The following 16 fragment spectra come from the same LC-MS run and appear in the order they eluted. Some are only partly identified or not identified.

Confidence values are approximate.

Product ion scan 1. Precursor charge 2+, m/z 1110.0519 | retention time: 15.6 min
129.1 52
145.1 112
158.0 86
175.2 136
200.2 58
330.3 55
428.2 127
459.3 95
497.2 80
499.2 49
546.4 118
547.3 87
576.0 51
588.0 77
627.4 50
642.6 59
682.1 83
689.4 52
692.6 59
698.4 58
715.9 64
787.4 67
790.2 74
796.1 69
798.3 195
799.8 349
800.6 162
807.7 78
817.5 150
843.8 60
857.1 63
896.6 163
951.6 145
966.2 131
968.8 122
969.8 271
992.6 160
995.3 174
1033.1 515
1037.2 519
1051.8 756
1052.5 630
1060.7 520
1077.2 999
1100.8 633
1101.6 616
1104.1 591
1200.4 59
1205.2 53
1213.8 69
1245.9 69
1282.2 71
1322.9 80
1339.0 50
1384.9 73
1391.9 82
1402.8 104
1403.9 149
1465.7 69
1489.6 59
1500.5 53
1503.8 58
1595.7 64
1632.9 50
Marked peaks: 428.2: y(4), 499.2: y(5) +A, 951.6: y(9), 1402.8: y(14), 1503.8: y(15) +T, 1632.9: y(16) +E, 459.3: b(5), 817.5: b(8) +KET, 129.1: y(1)-H2O, 1384.9: y(14)-H2O, 698.4: b(7)-H2O, 992.6: b(20)-H2O++, 896.6: b(9)-H2O or b(18)++, 1037.2: b(21)++ or y(21)-H2O++, 1100.8: precursor-H2O++
Rank 1: KASGDKETPPAEGEGHEAPIAK [0.90]
Molecular formula: C94H151N27O35

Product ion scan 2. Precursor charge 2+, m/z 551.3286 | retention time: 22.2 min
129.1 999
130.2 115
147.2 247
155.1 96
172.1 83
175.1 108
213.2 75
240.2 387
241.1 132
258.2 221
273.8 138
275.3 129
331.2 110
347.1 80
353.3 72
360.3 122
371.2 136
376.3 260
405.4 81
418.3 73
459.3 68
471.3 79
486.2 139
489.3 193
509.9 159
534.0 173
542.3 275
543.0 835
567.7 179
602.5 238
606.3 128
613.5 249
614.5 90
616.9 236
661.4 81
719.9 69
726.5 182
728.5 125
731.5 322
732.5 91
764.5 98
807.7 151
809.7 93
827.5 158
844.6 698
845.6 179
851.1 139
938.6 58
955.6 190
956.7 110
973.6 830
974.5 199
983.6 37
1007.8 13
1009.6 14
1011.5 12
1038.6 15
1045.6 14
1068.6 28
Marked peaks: 147.2: y(1) +K, 275.3: y(2) +Q, 376.3: y(3) +T, 489.3: y(4) +L, 602.5: y(5) +I, 731.5: y(6) +E, 844.6: y(7) +I, 973.6: y(8) +E, 258.2: b(2) +KE, 371.2: b(3) +I, 613.5: b(5) +EI, 726.5: b(6) +L, 827.5: b(7) +T, 955.6: b(8) +Q, 129.1: y(1)-H2O, 471.3: y(4)-H2O, 240.2: b(2)-H2O, 353.3: b(3)-H2O, 938.6: b(8)-NH3, 542.3: precursor-H2O++, 614.5: b(5) 13C, 732.5: y(6) 13C, 845.6: y(7) 13C, 956.7: b(8) 13C, 974.5: y(8) 13C
Rank 1: KEIEILTQK [0.99]
Molecular formula: C49H88N12O16

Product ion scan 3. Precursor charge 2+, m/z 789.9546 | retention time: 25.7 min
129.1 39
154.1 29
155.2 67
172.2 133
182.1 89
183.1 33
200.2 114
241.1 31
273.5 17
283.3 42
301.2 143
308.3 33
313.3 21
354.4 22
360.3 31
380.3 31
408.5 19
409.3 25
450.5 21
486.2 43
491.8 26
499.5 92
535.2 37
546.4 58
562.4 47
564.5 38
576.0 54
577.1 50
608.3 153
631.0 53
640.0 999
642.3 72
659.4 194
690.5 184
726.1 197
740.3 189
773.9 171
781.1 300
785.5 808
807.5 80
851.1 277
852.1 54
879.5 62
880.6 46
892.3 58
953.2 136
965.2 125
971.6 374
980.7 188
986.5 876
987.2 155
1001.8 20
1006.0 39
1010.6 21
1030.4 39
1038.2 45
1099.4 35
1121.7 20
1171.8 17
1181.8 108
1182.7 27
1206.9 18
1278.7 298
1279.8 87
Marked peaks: 562.4: y(6), 659.4: y(7) +P, 971.6: y(10) +PSK, 486.2: y(10)++, 1181.8: y(12) +PI, 1278.7: y(13) +P, 640.0: y(13)++, 690.5: y(14)++ +T, 726.1: y(15)++ +A, 200.2: b(2) +KA, 301.2: b(3) +T, 608.3: b(6) +PPI, 1171.8: b(12), 129.1: y(1)-H2O, 642.3: y(7)-NH3, 182.1: b(2)-H2O, 283.3: b(3)-H2O, 380.3: b(4)-H2O, 172.2: a(2), 781.1: precursor-H2O++, 1182.7: y(12) 13C, 1279.8: y(13) 13C
Rank 1: KATPPIPSKPPGGFGK [0.99]
Molecular formula: C74H119N19O19

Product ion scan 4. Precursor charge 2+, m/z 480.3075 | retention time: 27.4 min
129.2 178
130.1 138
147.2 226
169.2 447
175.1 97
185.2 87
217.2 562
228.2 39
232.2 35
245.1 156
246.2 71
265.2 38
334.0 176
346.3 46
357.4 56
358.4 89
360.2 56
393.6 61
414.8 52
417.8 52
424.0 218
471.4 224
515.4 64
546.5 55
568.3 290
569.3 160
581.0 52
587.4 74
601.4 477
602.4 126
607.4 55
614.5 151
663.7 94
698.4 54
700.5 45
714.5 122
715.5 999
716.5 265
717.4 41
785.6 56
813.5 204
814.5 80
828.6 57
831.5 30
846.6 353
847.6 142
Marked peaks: 147.2: y(1) +K, 246.2: y(2) +V, 515.4: y(4) +RI, 614.5: y(5) +V, 715.5: y(6) +T, 358.4: y(6)++, 846.6: y(7) +M, 424.0: y(7)++, 245.1: b(2) +LM, 346.3: b(3) +T, 601.4: b(5) +VR, 714.5: b(6) +I, 813.5: b(7) +V, 129.2: y(1)-H2O, 698.4: y(6)-NH3, 828.6: y(7)-H2O, 414.8: y(7)-H2O++, 217.2: a(2), 785.6: a(7), 471.4: precursor-H2O++, 602.4: b(5) 13C, 716.5: y(6) 13C, 814.5: b(7) 13C, 847.6: y(7) 13C
Rank 1: LMTVRIVK [0.99]
Molecular formula: C43H82N12O10S

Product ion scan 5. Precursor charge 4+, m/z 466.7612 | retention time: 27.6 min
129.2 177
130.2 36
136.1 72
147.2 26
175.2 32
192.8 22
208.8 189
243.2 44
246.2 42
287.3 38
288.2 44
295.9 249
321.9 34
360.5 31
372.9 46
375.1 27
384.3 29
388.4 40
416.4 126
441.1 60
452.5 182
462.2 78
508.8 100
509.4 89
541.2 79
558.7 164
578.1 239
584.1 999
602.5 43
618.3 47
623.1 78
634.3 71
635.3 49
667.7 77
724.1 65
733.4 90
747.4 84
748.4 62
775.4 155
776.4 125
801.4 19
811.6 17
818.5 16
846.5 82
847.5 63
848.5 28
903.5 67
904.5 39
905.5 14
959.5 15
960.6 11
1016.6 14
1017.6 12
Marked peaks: 175.2: y(1) +R, 452.5: y(8)++, 775.4: b(6), 388.4: b(6)++, 846.5: b(7) +A, 634.3: b(11)++, 288.2: a(2), 747.4: a(6)
Rank 1: EWFSKPANLHGVILPR [0.90]
Molecular formula: C88H134N24O21

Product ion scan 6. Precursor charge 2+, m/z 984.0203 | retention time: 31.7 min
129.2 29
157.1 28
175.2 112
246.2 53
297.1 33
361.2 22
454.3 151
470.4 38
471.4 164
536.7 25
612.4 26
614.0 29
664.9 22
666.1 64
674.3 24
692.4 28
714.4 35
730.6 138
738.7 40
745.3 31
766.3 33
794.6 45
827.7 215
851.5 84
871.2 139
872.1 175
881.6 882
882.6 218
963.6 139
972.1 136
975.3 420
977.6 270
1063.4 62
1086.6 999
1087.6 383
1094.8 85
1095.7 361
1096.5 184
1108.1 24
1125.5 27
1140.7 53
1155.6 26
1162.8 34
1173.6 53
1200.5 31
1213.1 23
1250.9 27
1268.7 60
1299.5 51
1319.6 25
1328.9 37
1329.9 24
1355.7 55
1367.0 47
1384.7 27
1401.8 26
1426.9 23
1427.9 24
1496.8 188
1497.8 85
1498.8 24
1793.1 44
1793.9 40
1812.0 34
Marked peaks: 175.2: y(1) +R, 471.4: y(4) +PAQ, 794.6: y(7) +PLL, 881.6: y(8) +S, 1140.7: y(11) +GSD, 1268.7: y(12) +Q, 1426.9: y(14) +AS, 1497.8: y(15) +A, 470.4: b(4), 612.4: b(6) +AA, 1086.6: b(11), 1173.6: b(12) +S, 692.4: b(14)++ +PL, 1496.8: b(15) +L, 1793.1: b(18) +PAQ, 454.3: y(4)-NH3, 1155.6: b(12)-H2O, 827.7: y(16)++ or b(8), 975.3: precursor-H2O++, 882.6: y(8) 13C, 1087.6: b(11) 13C, 1427.9: y(14) 13C, 1498.8: y(15) 13C, 1793.9: b(18) 13C
Rank 1: LAERAASQGSDSPLLPAQR [0.99]
Molecular formula: C82H139N27O29

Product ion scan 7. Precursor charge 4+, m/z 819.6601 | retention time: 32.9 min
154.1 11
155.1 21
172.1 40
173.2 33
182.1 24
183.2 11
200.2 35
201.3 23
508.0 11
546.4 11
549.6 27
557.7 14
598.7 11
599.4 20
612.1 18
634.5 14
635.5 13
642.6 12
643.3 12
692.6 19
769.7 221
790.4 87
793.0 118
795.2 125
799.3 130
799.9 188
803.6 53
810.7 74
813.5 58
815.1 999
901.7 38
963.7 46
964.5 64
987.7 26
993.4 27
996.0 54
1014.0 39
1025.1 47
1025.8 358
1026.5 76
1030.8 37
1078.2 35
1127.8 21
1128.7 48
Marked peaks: none made
Rank 1: unknown

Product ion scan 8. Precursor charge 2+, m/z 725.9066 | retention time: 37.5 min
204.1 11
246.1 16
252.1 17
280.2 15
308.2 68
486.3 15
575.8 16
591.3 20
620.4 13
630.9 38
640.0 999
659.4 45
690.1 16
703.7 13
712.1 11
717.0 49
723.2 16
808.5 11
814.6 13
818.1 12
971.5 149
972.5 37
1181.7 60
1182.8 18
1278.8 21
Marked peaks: 204.1: y(2) +GK, 659.4: y(7), 971.5: y(10) +PSK, 1181.7: y(12) +PI, 591.3: y(12)++, 1278.8: y(13) +P, 640.0: y(13)++, 630.9: y(13)-H2O++, 252.1: b(3)-H2O, 717.0: precursor-H2O++, 972.5: y(10) 13C, 1182.8: y(12) 13C
Rank 1: ATPPIPSKPPGGFGK [0.90]
Molecular formula: C68H107N17O18

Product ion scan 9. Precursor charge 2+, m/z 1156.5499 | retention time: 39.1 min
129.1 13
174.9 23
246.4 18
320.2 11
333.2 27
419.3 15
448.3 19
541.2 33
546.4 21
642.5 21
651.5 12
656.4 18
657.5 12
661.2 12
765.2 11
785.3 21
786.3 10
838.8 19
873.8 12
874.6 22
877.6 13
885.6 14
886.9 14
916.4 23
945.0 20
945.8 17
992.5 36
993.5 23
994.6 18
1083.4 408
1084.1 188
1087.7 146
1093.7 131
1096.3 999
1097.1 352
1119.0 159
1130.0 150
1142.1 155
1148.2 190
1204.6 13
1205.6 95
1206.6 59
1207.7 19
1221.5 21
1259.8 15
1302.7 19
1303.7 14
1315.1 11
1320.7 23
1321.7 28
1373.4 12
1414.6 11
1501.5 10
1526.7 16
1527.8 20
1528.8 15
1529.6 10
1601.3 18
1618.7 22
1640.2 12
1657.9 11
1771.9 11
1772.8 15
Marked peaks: 541.2: y(5), 785.3: y(7) +ED, 1221.5: y(11), 1320.7: y(12) +V, 945.0: y(17)++, 1205.6: b(10), 1527.8: b(13) +PPK, 1083.4: y(19)++ or b(19)++, 786.3: y(7) 13C, 1206.6: b(10) 13C, 1528.8: b(13) 13C
Rank 1: FFEARPEDVNPPKEDYGSSK [0.99]
Molecular formula: C103H150N26O35

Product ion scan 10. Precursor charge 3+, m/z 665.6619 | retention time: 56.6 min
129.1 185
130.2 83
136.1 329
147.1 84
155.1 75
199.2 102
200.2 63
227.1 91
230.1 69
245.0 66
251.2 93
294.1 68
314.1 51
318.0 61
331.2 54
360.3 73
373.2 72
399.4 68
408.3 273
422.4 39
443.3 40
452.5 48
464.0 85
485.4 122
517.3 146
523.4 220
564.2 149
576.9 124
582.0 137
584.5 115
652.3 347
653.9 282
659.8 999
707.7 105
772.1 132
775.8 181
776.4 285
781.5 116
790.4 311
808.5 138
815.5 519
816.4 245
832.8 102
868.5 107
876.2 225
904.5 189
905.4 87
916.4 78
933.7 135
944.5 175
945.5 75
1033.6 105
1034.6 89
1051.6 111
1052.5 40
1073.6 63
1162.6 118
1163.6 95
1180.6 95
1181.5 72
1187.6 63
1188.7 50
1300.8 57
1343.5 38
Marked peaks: 147.1: y(1) +K, 294.1: y(2) +F, 422.4: y(3) +K, 523.4: y(4) +T, 652.3: y(5) +E, 815.5: y(6) +Y, 408.3: y(6)++, 944.5: y(7) +E, 1073.6: y(8) +E, 1187.6: y(9) +N, 1300.8: y(10) +L, 707.7: y(11)++ +I, 775.8: y(12)++ +H, 832.8: y(13)++ +I, 876.2: y(14)++ +S, 584.5: y(14)+++, 933.7: y(15)++ +D, 245.0: b(2) +ED, 808.5: b(7), 1051.6: b(9) +NE, 1180.6: b(10) +E, 129.1: y(1)-H2O, 227.1: b(2)-H2O, 314.1: b(3)-H2O, 564.2: b(5)-H2O, 790.4: b(7)-H2O, 904.5: b(8)-H2O, 517.3: b(9)-H2O++, 1162.6: b(10)-H2O, 582.0: b(10)-H2O++, 659.8: precursor-H2O+++, 136.1: Imm-Y, 816.4: y(6) 13C, 905.4: b(8)-H2O 13C, 945.5: y(7) 13C, 1052.5: b(9) 13C, 1163.6: b(10)-H2O 13C, 1181.5: b(10) 13C, 1188.7: y(9) 13C
Rank 1: EDSIHILNEEYETKFK [0.99]
Molecular formula: C89H135N21O31

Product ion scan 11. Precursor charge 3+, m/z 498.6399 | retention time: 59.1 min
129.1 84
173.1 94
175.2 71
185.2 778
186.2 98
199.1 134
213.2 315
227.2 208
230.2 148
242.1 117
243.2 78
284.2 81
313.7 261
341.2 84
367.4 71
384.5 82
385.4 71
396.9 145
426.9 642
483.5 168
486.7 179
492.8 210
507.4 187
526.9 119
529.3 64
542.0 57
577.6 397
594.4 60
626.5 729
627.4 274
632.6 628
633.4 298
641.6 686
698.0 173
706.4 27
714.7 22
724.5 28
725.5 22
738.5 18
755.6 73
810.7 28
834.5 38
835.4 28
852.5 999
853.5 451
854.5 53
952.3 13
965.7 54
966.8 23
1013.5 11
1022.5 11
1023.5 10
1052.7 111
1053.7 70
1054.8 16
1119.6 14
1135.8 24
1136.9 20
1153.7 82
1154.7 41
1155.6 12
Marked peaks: 626.5: y(5), 313.7: y(5)++, 755.6: y(6) +E, 852.5: y(7) +P, 426.9: y(7)++, 1052.7: y(9) +SL, 526.9: y(9)++, 1153.7: y(10) +T, 577.6: y(10)++, 641.6: y(11)++ +Q, 698.0: y(12)++ +L, 213.2: b(2) +VL, 341.2: b(3) +Q, 129.1: y(1)-H2O, 242.1: y(2)-H2O, 834.5: y(7)-H2O, 1135.8: y(10)-H2O, 632.6: y(11)-H2O++, 185.2: a(2), 483.5: y(8)++ or b(9)++, 492.8: precursor-H2O+++, 627.4: y(5) 13C, 853.5: y(7) 13C, 1053.7: y(9) 13C, 1136.9: y(10)-H2O 13C, 1154.7: y(10) 13C
Rank 1: VLQTSLPEPLRIK [0.99]
Molecular formula: C68H120N18O19

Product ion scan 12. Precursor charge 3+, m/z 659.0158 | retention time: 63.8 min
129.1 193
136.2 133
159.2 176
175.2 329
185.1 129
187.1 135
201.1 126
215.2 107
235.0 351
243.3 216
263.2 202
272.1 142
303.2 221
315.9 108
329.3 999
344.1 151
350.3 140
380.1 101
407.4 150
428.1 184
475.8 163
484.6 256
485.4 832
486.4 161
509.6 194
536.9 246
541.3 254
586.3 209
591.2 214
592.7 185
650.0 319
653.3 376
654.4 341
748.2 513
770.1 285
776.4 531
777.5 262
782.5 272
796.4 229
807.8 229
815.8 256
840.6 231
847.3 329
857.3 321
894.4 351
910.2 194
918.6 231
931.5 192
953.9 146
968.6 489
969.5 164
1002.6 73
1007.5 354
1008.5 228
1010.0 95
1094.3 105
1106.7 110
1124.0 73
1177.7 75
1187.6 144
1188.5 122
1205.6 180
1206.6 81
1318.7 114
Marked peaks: 175.2: y(1) +R, 303.2: y(2) +Q, 329.3: y(5)++ +PKE, 968.6: y(8) +PTI, 541.3: y(9)++ +L, 591.2: y(10)++ +V, 748.2: y(13)++ +ADK, 857.3: y(15)++ +SM, 263.2: b(2) +DF, 350.3: b(3) +S, 894.4: b(8), 1007.5: b(9) +L, 1205.6: b(11) +PT, 1318.7: b(12) +I, 1187.6: b(11)-H2O, 235.0: a(2), 1177.7: a(11), 653.3: precursor-H2O+++, 969.5: y(8) 13C, 1008.5: b(9) 13C, 1188.5: b(11)-H2O 13C, 1206.6: b(11) 13C
Rank 1: DFSMADKVLPTIPKEQR [0.99]
Molecular formula: C87H143N23O27S

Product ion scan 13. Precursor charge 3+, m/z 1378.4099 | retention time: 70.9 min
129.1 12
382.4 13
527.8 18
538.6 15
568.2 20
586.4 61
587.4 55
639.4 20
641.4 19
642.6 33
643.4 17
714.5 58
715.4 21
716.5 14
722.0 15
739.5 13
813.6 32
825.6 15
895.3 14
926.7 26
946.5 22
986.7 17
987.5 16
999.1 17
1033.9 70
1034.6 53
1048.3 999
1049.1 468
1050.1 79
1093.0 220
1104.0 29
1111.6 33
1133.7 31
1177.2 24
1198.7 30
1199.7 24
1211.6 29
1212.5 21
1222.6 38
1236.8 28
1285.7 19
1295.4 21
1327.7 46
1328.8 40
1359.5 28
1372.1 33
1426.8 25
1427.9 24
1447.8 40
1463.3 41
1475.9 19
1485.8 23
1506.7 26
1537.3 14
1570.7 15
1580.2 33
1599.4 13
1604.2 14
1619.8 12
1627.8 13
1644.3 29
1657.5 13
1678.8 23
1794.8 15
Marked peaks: none made
Rank 1: unidentified

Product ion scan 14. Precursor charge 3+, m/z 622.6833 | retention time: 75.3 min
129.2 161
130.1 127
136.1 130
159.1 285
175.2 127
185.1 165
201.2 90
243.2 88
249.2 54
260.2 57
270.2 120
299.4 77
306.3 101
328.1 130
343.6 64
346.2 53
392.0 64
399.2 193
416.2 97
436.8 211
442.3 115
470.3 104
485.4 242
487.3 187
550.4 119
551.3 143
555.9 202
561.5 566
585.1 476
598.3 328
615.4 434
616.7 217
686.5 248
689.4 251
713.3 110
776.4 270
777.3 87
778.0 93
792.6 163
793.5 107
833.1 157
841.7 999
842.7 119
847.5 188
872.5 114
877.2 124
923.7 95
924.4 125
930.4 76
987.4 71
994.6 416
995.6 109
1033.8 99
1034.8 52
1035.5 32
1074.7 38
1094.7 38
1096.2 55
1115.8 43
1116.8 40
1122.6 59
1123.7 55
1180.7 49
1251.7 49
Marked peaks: 416.2: y(3) +LRK, 487.3: y(4) +A, 615.4: y(5) +Q, 686.5: y(6) +A, 872.5: y(7) +W, 436.8: y(7)++, 1074.7: y(9) +SD, 841.7: y(14)++, 561.5: y(14)+++, 877.2: y(15)++ +A, 585.1: y(15)+++, 185.1: b(2) +[+42.0106]-AA, 551.3: b(5) +PLR, 994.6: b(9), 1180.7: b(10) +W, 1251.7: b(11) +A, 129.2: y(1)-H2O, 470.3: y(4)-NH3, 598.3: y(5)-NH3, 485.4: y(8)-H2O++ or y(12)-H2O+++, 616.7: precursor-H2O+++, 159.1: Imm-W, 995.6: b(9) 13C
Rank 1: [+42.0106]-AAPLRIQSDWAQALRK [0.99]
Molecular formula: C83H136N26O23

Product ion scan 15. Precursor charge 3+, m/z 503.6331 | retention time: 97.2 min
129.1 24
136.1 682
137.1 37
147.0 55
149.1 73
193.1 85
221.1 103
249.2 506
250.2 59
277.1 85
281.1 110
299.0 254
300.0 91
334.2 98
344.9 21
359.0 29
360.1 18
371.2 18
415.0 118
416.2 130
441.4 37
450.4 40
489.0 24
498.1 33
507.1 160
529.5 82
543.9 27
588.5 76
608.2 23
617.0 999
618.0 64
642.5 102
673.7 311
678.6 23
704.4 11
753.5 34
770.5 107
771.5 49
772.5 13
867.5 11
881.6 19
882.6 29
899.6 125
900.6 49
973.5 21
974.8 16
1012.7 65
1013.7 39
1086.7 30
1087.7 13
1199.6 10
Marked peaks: 147.0: y(1) +K, 416.2: y(3) +RL, 529.5: y(4) +L, 642.5: y(5) +L, 770.5: y(6) +Q, 899.6: y(7) +E, 450.4: y(7)++, 1012.7: y(8) +L, 507.1: y(8)++, 588.5: y(9)++ +Y, 617.0: y(10)++ +G, 673.7: y(11)++ +L, 277.1: b(2) +YL, 334.2: b(3) +G, 867.5: b(7), 129.1: y(1)-H2O, 753.5: y(6)-NH3, 882.6: y(7)-NH3, 441.4: y(7)-H2O++, 249.2: a(2), 136.1: Imm-Y, 771.5: y(6) 13C, 900.6: y(7) 13C, 1013.7: y(8) 13C
Rank 1: YLGYLEQLLRLK [0.99]
Molecular formula: C72H117N17O18

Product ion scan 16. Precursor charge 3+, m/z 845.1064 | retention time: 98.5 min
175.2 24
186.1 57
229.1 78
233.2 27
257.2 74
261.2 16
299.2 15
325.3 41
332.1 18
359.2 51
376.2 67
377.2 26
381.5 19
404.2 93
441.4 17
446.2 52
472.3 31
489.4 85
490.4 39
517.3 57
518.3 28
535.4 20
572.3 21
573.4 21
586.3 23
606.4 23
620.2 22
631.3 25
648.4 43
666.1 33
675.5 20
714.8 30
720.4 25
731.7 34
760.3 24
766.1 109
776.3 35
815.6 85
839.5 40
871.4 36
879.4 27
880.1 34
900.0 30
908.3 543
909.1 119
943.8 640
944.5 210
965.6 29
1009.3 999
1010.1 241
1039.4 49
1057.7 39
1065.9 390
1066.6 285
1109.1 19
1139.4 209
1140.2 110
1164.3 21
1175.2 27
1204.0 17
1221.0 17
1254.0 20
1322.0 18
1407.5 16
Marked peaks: 175.2: y(1) +R, 766.1: y(13)++, 815.6: y(14)++ +V, 879.4: y(15)++ +Q, 908.3: y(16)++ +G, 943.8: y(17)++ +A, 1009.3: y(18)++ +M, 1065.9: y(19)++ +L, 1139.4: y(20)++ +F, 186.1: b(3) +AGG, 257.2: b(4) +A, 404.2: b(5) +F, 517.3: b(6) +L, 648.4: b(7) +M, 776.3: b(9) +AG, 229.1: a(4), 376.2: a(5)
Rank 1: AGGAFLMAGQVAEQLRGFNAQLQR [0.90]
Molecular formula: C110H177N35O32S

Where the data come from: Sample species: Homo sapiens. Interactome study of the invadopodia scaffold protein TKS5 (SH3PXD2A) in MDA-MB-231 breast cancer cells plated for 90 min on fibrillar type I collagen. Anti-GFP immunoprecipitates from cells stably expressing TKS5-GFP were compared with those from parental cells not expressing TKS5-GFP, in biological triplicate. Recorded for this sample: strain: MDA-MB-231; material: cell lysate; treatment: plated on fibrillar type I collagen; time: 90 min on collagen; extract: anti-GFP immunoprecipitation (GFP-Trap), on-bead digest. The protease here was trypsin. How were the spectra acquired? On Orbitrap Fusion, using HCD. Fragment masses are of low resolution, good to about 0.5 m/z.